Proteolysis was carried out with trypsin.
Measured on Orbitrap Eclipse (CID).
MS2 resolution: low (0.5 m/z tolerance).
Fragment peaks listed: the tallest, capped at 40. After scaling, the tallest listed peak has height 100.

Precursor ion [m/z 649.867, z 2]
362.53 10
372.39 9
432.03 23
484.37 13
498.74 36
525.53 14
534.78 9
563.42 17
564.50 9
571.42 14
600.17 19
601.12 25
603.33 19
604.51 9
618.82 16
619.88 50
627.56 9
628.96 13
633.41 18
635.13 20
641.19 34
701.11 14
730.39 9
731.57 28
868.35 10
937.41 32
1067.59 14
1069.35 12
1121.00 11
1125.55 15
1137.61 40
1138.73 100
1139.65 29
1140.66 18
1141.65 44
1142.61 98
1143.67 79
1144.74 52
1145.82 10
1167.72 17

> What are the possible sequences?
[+304.2071]-GLQQHQAGR (98%)

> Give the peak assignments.
- 498.74: b(6)^2
- 641.19: prec-H2O^2
- 937.41: y(8)
- 731.57: b(4)
- 603.33: b(3)
- 1067.59: b(7)
- 868.35: b(5)
- 604.51: b(3) M+1

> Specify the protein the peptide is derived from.
Mitochondrial inner membrane protein Mpv17 (Mpv17, P19258), residues 42 to 50.

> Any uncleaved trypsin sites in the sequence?
Zero.

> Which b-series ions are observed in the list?
b3, b4, b5, b6 and b7.